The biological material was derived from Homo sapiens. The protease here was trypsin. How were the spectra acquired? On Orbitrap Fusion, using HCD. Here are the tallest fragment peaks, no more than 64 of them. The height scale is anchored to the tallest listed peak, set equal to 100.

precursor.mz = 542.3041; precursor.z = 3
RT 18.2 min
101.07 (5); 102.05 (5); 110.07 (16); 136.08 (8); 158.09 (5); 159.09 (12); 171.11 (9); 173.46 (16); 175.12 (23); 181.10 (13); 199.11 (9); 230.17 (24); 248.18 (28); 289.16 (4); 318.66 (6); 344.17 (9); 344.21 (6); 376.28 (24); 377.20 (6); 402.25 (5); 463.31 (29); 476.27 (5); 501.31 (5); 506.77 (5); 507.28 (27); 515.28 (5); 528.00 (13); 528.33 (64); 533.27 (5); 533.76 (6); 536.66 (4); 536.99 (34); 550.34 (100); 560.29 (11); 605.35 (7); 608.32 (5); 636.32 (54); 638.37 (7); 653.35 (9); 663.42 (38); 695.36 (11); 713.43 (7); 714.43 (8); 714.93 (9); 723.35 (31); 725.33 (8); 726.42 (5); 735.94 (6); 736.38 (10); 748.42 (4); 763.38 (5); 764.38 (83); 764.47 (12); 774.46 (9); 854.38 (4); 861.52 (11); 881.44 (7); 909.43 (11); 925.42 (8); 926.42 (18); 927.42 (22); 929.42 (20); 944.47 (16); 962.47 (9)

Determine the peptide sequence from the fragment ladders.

The precursor appears at m/z 542.3041 with charge 3+; its neutral mass is 1623.890 Da.

y ladder, read from the C-terminal end, beginning with water plus a proton (19.018):
y1 376.28: +357.26 = K(+229.16)
y2 463.31: +87.03 = S
y3 550.34: +87.03 = S
y4 663.42: +113.08 = L/I
y5 764.47: +101.05 = T
y6 861.52: +97.05 = P
Going from the last y ion to the whole peptide (MH+): 763.38 = unidentified residues

Reading from the N-terminal end, the b series starts at a proton (1.007):
b1 344.21: +343.20 = N with the terminal +229.16
b2 507.28: +163.07 = Y
b3 636.32: +129.04 = E
b4 764.38: +128.06 = Q
b6 962.47: +198.09 = a gap (could be P + T, in either order)

[TMT6plex]-NYEQPTISSK[TMT6plex], calculated mass 1623.887 Da, is the peptide that was matched. The ladders do not distinguish L from I.

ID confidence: 0.99
Fragment ions: y1+ = 376.28, y2+ = 463.31, y3+ = 550.34, y4+ = 663.42, y5+ = 764.47, y6+ = 861.52, b1+ = 344.21, b2+ = 507.28, b3+ = 636.32, b4+ = 764.38, b6+ = 962.47, b6-H2O+ = 944.47, a3+ = 608.32, int(PT-CO) = 171.11, int(PT-H2O) = 181.10, int(PT) = 199.11, Imm-Q = 101.07, Imm-E = 102.05, Imm-Y = 136.08, whole tag = 230.17